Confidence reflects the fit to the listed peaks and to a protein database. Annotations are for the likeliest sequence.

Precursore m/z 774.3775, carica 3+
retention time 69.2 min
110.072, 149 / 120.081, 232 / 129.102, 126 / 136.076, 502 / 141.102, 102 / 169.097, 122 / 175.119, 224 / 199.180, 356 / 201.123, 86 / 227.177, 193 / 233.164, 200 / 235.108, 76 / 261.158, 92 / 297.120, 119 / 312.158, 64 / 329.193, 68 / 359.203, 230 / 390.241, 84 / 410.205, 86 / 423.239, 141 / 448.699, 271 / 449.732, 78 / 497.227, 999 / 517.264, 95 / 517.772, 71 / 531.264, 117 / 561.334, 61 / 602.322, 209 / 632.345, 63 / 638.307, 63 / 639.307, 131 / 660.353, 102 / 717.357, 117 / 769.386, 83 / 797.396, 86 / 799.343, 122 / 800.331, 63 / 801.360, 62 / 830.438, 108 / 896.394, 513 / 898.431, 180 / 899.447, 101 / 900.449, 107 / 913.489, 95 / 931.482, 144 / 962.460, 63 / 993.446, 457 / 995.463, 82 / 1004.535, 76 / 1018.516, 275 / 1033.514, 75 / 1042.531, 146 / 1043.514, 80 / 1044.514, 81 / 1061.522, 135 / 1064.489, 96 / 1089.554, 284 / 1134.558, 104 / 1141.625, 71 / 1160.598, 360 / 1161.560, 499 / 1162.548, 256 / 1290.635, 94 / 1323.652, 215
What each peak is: 175.12: y(1) +R | 423.24: y(3) +FT | 639.31: y(5) +TD | 799.34: y(6) +C[Carbamidomethyl] | 896.39: y(7) +P | 448.70: y(7)(2+) | 993.45: y(8) +P | 497.23: y(8)(2+) | 1064.49: y(9) +A | 261.16: b(2) +FL | 660.35: b(5) +YVH | 449.73: b(7)(2+) +HT | 1061.52: b(8) +Y | 531.26: b(8)(2+) | 1160.60: b(9) +V | 1043.51: b(8)-H2O | 233.16: a(2) | 141.10: internal PA-CO | 169.10: internal PA | 110.07: H immonium | 120.08: F immonium | 136.08: Y immonium | 1044.51: b(8)-H2O isotope
Leading candidate: FLYVHHTYVPAPPC[Carbamidomethyl]TDFTR (confidence 99%)
Modifications: carbamidomethylation on C14
Matched intensity: 49%
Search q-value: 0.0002
Organism: Homo sapiens
Measured neutral mass: 2320.111 Da
Termini: one end was not made by the enzyme

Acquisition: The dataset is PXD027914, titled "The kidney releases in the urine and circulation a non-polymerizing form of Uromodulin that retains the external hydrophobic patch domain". The material is from Homo sapiens. Sample details: material: urine; method: Orbitrap Exploris 480, FAIMS 3 compensation voltages, 180 min gradient. Proteins were cut into peptides with trypsin. The data were collected using HCD fragmentation.